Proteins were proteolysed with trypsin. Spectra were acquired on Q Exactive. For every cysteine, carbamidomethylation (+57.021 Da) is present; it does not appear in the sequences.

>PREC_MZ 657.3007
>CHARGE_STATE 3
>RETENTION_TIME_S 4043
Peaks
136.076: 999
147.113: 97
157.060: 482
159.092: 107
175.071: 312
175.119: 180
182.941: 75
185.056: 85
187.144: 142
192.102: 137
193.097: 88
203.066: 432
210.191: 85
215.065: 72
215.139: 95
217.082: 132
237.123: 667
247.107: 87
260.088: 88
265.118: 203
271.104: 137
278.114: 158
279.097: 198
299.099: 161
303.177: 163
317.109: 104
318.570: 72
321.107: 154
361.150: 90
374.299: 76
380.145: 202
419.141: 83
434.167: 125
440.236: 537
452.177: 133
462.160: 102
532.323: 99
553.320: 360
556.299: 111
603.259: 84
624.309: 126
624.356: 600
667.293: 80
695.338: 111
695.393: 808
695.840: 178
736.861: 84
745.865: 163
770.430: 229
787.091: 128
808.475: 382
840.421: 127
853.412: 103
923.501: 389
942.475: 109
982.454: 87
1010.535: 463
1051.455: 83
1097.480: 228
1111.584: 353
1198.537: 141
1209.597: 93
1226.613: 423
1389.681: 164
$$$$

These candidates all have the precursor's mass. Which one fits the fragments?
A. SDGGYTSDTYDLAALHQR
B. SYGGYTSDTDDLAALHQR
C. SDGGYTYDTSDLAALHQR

C (SDGGYTYDTSDLAALHQR). Matched b and y ions stand at 14 for A, 8 for B and 18 for C.

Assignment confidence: very high
Annotation: {"136.076": "imm. Y", "175.071": "a2", "175.119": "y1", "185.056": "b2-H2O", "203.066": "b2", "217.082": "internal DT", "237.123": "internal YT-CO", "247.107": "internal YT-H2O", "260.088": "b3", "265.118": "internal YT", "278.114": "internal GGY", "279.097": "internal YD", "299.099": "b4-H2O", "303.177": "y2", "317.109": "b4", "380.145": "internal TYD", "419.141": "internal DTSD", "440.236": "y3", "462.160": "b5-H2O", "553.320": "y4", "556.299": "y10^2", "624.356": "y5", "695.338": "y12^2", "695.393": "y6", "695.840": "y12^2 iso1", "736.861": "y13-H2O^2", "745.865": "y13^2", "808.475": "y7", "923.501": "y8", "1010.535": "y9", "1111.584": "y10", "1226.613": "y11", "1389.681": "y12"}